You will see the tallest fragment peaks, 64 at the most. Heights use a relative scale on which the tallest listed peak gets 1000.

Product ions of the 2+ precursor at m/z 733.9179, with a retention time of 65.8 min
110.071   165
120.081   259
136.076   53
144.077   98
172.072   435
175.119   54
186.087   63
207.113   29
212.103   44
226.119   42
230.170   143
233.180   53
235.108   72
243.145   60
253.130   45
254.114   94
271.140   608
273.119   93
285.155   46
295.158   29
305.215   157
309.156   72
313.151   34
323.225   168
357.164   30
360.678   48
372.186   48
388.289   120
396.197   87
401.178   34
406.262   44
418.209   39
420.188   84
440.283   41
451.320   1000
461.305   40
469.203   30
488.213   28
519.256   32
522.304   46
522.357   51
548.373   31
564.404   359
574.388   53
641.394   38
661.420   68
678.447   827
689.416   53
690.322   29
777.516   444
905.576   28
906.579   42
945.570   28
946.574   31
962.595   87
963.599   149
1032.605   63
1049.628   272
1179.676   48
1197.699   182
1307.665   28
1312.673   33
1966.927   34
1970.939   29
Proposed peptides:
1) NGVFSGQVNIK[TMTpro] (prob. 99%)
Modifications: a TMTpro tag on K11 | Theoretical neutral mass: 1465.8214 Da | Error: -0.1 ppm | Intensity explained: 73% | Backbone bonds with an ion: 9 of 10 | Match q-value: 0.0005 | Residues whose order the peaks leave open: N1-G2
Peak annotations:
451.320  y1
678.447  y3
271.140  b3
777.516  y4
172.072  b2
564.404  y2
1049.628  y7
120.081  Imm-F
305.215  intact tag
144.077  a2
254.114  b3-17
273.119  internal SGQ
962.595  y6
420.188  internal FSGQ
235.108  internal FS
661.420  y3-17
1032.605  y7-17
186.087  internal GQ
243.145  a3
372.186  internal SGQV
1179.676  y8-17
285.155  internal GQV
253.130  b3-18
418.209  b4
401.178  b4-17
946.574  y6-17 isotope
207.113  internal FS-28
690.322  b7
488.213  b5-17
905.576  y5
945.570  y6-17

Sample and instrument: Biological source: Rattus norvegicus. Experimental condition: material: hippocampus; time: young adult (8 weeks old at start); tmt mix: ethanol gavage and water gavage rats; fraction: 2. enzyme=trypsin. The instrument in this experiment was Q Exactive HF.